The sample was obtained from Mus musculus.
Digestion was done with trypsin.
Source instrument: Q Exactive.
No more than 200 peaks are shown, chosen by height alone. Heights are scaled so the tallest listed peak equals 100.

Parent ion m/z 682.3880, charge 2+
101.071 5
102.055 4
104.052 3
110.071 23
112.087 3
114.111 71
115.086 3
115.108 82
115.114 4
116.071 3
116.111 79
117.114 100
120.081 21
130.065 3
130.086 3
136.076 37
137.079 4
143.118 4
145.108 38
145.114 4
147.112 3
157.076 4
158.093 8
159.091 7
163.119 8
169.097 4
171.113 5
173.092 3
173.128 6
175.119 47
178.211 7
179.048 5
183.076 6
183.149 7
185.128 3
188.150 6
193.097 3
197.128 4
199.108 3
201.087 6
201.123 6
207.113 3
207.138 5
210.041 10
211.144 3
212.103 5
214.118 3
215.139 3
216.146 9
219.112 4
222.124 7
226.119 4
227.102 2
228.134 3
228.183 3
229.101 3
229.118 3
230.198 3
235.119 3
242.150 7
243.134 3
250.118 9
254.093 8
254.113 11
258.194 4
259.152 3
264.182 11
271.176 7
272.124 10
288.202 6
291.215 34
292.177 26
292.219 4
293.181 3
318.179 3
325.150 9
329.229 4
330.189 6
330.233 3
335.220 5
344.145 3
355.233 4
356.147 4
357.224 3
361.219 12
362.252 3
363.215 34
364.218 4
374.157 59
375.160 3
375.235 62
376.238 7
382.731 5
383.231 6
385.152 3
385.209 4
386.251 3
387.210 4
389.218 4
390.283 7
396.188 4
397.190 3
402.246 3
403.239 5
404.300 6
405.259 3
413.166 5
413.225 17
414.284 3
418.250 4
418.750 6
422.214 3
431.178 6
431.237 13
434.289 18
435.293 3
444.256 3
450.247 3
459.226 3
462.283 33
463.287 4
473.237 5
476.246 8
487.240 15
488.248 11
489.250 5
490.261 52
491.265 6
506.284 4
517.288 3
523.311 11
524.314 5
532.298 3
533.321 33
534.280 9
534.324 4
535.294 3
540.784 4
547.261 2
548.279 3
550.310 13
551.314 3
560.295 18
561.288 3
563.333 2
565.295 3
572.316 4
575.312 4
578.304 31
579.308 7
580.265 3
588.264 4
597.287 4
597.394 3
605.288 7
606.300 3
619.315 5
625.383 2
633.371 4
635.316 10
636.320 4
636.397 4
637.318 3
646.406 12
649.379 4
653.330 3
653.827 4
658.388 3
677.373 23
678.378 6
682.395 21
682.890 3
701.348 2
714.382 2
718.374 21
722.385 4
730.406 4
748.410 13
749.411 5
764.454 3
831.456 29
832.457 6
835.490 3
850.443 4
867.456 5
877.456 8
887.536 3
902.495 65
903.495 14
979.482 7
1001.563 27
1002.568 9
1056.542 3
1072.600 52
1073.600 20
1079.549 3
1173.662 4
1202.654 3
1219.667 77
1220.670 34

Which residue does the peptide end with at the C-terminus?
R, arginine.

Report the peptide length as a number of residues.
Residues: 11.

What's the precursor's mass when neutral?
1362.761 Da; that is (m/z − 1.00728) times 2.

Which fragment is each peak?
175.119 = y1 +R | 288.202 = y2 +I | 375.235 = y3 +S | 490.261 = y4 +D | 605.288 = y5 +D | 718.374 = y6 +L | 831.456 = y7 +L | 902.495 = y8 +A | 1001.563 = y9 +V | 1072.600 = y10 +A | 292.177 = b1 +[iTRAQ4plex]-F | 363.215 = b2 +A | 462.283 = b3 +V | 533.321 = b4 +A | 646.406 = b5 +L | 158.093 = y1-NH3 | 271.176 = y2-NH3 | 357.224 = y3-H2O | 473.237 = y4-NH3 | 588.264 = y5-NH3 | 701.348 = y6-NH3 | 264.182 = a1 | 335.220 = a2 | 434.289 = a3 | 143.118 = internal-AV-CO | 171.113 = internal-AV | 173.128 = internal-SI-CO | 185.128 = internal-AL | 201.123 = internal-SI | 229.118 = internal-LD | 242.150 = internal-AVA | 344.145 = internal-LDD | 355.233 = internal-AVAL | 431.178 = internal-LDDS | 112.087 = Imm-R-NH3 | 120.081 = Imm-F | 145.108 = intact tag | 114.111 = reporter | 115.108 = reporter | 115.114 = reporter | 116.111 = reporter | 117.114 = reporter | 293.181 = b1 M+1 | 364.218 = b2 M+1 | 376.238 = y3 M+1 | 435.293 = a3 M+1 | 463.287 = b3 M+1 | 491.265 = y4 M+1 | 534.324 = b4 M+1 | 832.457 = y7 M+1 | 903.495 = y8 M+1 | 1002.568 = y9 M+1 | 1073.600 = y10 M+1

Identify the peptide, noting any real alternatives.
[iTRAQ4plex]-FAVALLDDSIR
How sure: near certain, 99%

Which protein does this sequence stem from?
Aladin (Aaas, P58742), residues 166 to 176.

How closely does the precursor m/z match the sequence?
The theoretical m/z is 682.3887, which gives an error of -1.1 ppm.

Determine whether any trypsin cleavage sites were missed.
No, none.